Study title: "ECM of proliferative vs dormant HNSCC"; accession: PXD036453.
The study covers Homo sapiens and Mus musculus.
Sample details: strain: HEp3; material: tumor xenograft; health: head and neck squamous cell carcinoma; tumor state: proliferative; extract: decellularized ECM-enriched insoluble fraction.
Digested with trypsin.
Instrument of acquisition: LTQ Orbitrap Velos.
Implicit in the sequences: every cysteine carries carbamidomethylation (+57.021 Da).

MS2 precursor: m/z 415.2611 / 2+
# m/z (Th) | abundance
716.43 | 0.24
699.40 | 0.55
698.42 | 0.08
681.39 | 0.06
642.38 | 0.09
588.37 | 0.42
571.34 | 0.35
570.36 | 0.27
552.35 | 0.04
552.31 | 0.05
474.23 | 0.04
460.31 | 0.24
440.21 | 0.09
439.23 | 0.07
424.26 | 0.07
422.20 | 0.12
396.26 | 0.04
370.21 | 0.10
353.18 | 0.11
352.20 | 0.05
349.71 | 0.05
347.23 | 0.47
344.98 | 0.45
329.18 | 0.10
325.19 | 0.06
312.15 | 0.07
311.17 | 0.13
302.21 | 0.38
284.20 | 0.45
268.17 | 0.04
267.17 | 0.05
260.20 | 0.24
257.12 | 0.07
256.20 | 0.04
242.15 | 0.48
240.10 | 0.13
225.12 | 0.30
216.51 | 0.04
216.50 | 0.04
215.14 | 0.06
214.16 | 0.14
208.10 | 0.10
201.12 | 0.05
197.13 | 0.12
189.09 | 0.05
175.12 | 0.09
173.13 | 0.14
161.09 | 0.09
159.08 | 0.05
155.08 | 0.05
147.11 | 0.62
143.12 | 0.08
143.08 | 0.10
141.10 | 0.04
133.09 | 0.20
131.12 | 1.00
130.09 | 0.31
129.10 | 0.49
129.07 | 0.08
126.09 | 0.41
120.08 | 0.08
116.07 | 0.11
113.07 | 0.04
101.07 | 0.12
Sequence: LQQLSLK
Estimated confidence: confident
Lower-ranked matches: none found
Molecular formula: C37H68N10O11 | Monoisotopic mass: 828.5069 Da | Backbone bonds with an ion: 6 of 6 | Precursor neutral mass: 828.508 Da
Fragment ions:
* 101.07 = imm Q
* 129.10 = y1-H2O
* 130.09 = y1-NH3
* 147.11 = y1
* 173.13 = int LS-CO
* 201.12 = int LS
* 214.16 = a2
* 225.12 = b2-NH3
* 242.15 = b2
* 257.12 = int QQ
* 260.20 = y2
* 311.17 = int QLS-H2O
* 329.18 = int QLS
* 347.23 = y3
* 349.71 = y6-H2O 2+
* 352.20 = b3-H2O
* 353.18 = b3-NH3
* 370.21 = b3
* 460.31 = y4
* 552.31 = b5-H2O
* 570.36 = y5-H2O
* 571.34 = y5-NH3
* 588.37 = y5
* 698.42 = y6-H2O
* 699.40 = y6-NH3
* 716.43 = y6